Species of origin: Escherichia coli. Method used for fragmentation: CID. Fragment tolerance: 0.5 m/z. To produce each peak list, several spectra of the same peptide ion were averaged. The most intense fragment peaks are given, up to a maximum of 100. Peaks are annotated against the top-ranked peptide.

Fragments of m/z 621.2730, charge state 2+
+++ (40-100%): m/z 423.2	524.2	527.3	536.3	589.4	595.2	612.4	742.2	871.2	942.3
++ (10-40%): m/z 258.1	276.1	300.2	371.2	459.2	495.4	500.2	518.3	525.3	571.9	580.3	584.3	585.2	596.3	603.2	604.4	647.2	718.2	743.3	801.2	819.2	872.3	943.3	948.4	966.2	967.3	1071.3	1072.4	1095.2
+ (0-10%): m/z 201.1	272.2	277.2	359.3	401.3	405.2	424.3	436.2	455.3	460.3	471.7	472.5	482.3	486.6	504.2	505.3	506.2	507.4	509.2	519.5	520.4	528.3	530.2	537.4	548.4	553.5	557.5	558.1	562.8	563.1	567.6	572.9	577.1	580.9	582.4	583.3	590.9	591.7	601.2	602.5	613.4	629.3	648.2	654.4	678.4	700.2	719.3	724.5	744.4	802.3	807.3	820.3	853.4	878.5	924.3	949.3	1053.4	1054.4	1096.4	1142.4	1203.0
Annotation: y2 = 276.1, y3 = 423.2, y4 = 524.2, y5 = 595.2, y6 = 742.2, y7 = 871.2, y8 = 942.3, y8 2+ = 471.7, y9 = 1071.3, y9 2+ = 536.3, y10 = 1142.4, y10 2+ = 571.9, b3 = 300.2, b4 = 371.2, b5 = 500.2, b6 = 647.2, b7 = 718.2, b8 = 819.2, b9 = 966.2, b10 = 1095.2, y2-H2O = 258.1, y4-H2O = 506.2, y5-H2O = 577.1, y8-H2O = 924.3, y9-H2O = 1053.4, b7-H2O = 700.2, b8-H2O = 801.2, precursor-H2O 2+ = 612.4, y3 M+1 = 424.3, y4 M+1 = 525.3, y5 M+1 = 596.3, b6 M+1 = 648.2, b7 M+1 = 719.3, y6 M+1 = 743.3, b8-H2O M+1 = 802.3, b8 M+1 = 820.3, y7 M+1 = 872.3, y8 M+1 = 943.3, b9 M+1 = 967.3, y9 M+1 = 1072.4
Sequences that fit: {"VAEAEM[Oxidation]ATM[Oxidation]EK": "99%"}
Modifications: oxidation on M6 and oxidation on M9
Molecular formula: C49H84N12O21S2
Calculated monoisotopic mass: 1240.5315 Da
Explained intensity: 65%
Bond coverage: 10 of 10
Protein: Leucine--tRNA ligase (leuS, P07813)
Residues: 290-300
Stretches of unproven order: none